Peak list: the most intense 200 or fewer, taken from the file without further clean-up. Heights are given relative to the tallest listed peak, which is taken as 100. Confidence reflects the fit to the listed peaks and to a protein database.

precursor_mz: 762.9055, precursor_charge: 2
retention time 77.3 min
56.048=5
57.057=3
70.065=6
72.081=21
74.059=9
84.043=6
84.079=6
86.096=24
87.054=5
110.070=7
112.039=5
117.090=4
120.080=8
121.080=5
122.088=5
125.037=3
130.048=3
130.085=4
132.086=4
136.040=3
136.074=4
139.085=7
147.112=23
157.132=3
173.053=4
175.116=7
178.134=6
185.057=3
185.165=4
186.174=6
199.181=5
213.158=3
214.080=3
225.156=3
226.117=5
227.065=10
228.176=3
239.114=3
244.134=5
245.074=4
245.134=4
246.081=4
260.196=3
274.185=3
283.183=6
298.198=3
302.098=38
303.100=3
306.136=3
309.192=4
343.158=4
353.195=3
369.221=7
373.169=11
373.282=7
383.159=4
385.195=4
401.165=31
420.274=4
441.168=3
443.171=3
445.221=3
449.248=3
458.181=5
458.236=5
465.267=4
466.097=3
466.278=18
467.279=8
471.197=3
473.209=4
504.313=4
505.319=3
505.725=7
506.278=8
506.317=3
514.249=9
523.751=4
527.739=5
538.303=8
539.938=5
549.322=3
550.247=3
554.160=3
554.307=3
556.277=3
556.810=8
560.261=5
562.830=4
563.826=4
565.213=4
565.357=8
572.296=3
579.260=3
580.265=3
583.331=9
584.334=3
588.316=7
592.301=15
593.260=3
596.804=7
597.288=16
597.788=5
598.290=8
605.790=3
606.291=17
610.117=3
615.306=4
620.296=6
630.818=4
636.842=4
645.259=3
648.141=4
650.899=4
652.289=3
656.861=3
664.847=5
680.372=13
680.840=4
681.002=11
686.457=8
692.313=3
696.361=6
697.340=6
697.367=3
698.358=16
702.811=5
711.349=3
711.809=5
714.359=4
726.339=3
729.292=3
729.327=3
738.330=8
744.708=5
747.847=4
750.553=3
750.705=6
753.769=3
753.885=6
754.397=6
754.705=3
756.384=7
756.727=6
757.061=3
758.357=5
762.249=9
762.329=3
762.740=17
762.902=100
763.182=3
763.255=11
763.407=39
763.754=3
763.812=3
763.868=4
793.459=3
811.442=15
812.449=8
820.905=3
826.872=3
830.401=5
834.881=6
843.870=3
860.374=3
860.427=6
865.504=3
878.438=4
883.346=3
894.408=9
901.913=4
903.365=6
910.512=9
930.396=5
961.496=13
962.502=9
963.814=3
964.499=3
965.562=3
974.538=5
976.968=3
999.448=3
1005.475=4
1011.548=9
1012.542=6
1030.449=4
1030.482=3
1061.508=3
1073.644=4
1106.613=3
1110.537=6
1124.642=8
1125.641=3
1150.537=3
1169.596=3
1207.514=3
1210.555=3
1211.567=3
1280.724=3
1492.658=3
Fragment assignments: 175.116 = y1, 583.331 = y5, 698.358 = y6, 811.442 = y7, 910.512 = y8, 1011.548 = y9, 506.278 = y9++, 1124.642 = y10, 562.830 = y10++, 1280.724 = y12, 130.048 = b1, 245.074 = b2, 302.098 = b3, 401.165 = b4, 514.249 = b5, 615.306 = b6, 714.359 = b7, 1106.613 = y10-H2O, 554.307 = y10-NH3++, 227.065 = b2-H2O, 383.159 = b4-H2O, 597.288 = b6-H2O, 696.361 = b7-H2O, 373.169 = a4, 753.885 = precursor-H2O++, 754.397 = precursor-NH3++, 762.902 = precursor++, 72.081 = immonium V, 74.059 = immonium T, 86.096 = immonium L/I, 110.070 = immonium H, 303.100 = b3 isotope, 584.334 = y5 isotope, 598.290 = b6-H2O isotope, 697.367 = b7-H2O isotope, 763.407 = precursor++ isotope, 812.449 = y7 isotope, 1012.542 = y9 isotope, 1125.641 = y10 isotope
Peptide: (+42.01)-SDGVLTVLDGTHLR
Match confidence: high
Mods: acetylation on the N-terminus
Calculated monoisotopic mass: 1523.7944 Da
Matched intensity: 38%
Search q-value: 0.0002
Likely interfering peptide: VGEGDVAQC(+57.02)ISGFTALDVPPPR (3+, m/z 762.38): 343.158 = b4, 369.221 = y3, 466.278 = y4, 680.372 = y6, 793.459 = y7

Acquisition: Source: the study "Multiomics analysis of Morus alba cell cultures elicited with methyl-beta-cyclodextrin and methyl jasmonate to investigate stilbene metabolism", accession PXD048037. Species sampled: Morus alba. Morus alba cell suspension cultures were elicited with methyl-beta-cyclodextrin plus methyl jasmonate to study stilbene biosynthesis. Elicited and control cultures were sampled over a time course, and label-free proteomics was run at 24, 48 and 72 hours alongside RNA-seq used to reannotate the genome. Conditions of this sample: material: suspension culture cells; extract: total protein, phenol extraction, tryptic digest; time: 72 h. The peptides come from proteins digested with trypsin. Fragmentation was carried out by CID, with 6550 iFunnel Q-TOF LC/MS as the instrument.